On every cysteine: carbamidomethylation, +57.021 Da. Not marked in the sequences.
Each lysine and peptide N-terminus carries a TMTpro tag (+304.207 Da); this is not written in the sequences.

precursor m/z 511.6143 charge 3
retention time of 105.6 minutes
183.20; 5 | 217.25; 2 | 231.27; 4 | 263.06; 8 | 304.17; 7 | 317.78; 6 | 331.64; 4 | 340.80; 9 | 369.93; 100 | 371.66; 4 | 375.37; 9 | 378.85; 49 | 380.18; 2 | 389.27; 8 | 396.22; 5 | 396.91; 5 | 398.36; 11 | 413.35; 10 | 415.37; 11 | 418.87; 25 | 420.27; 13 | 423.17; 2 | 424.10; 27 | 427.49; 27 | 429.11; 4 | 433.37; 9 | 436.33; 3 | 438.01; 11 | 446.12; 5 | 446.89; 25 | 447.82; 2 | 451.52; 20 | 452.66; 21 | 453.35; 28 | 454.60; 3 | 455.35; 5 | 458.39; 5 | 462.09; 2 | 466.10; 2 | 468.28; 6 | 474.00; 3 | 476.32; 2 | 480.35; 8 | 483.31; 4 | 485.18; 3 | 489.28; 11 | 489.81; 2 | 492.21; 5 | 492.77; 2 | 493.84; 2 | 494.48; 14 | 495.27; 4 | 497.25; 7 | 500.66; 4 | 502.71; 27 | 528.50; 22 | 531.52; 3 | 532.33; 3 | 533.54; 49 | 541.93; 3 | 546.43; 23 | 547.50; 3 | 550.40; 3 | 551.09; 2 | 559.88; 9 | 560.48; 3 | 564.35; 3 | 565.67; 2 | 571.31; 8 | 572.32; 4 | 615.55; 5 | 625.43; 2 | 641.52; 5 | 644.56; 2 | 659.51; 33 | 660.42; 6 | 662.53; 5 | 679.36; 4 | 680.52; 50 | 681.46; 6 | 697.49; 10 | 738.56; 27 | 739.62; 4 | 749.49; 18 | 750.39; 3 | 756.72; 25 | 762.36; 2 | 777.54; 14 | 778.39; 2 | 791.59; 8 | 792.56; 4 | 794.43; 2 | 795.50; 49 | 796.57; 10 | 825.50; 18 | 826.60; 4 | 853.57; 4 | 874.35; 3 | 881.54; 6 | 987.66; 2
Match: DLFD[-18.0106]PIIEER
Chance of being right: 0.85
Close rivals: another sequence or form (confidence 0.15)
Formula: C64[13C]7H110N14[15N]2O21
Calculated monoisotopic mass: 1531.8207 Da
Share of listed intensity explained: 47%
Bonds covered: 7 of 9
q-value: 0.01
Precursor neutral mass: 1531.821 Da
Order not fixed by the main ion series: E8-R10
Peak annotations: 369.93 (y6-H2O++); 378.85 (y6++); 415.37 (y3-H2O); 420.27 (b1); 427.49 (y7++); 433.37 (y3); 438.01 (b5++); 494.48 (b6++); 528.50 (y4-H2O); 533.54 (b2); 546.43 (y4); 547.50 (y4 M+1); 659.51 (y5); 660.42 (y5 M+1); 662.53 (b3-H2O); 680.52 (b3); 681.46 (b3 M+1); 738.56 (y6-H2O); 739.62 (y6-H2O M+1); 749.49 (a4); 777.54 (b4); 778.39 (b4 M+1); 853.57 (y7); 987.66 (b6)

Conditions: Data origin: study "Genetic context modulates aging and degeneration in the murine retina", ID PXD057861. In terms of species, the sample is from Mus musculus. Recorded for this sample: material: retina; mixed conditions: nine mouse strains at 4, 12 and 18 months, both sexes, plus pooled carrier channel. Proteolytic enzyme: trypsin. The fragmentation method was CID, and the measurements were made on Orbitrap Eclipse. Fragments were measured at unit resolution, so match them within 0.5 m/z.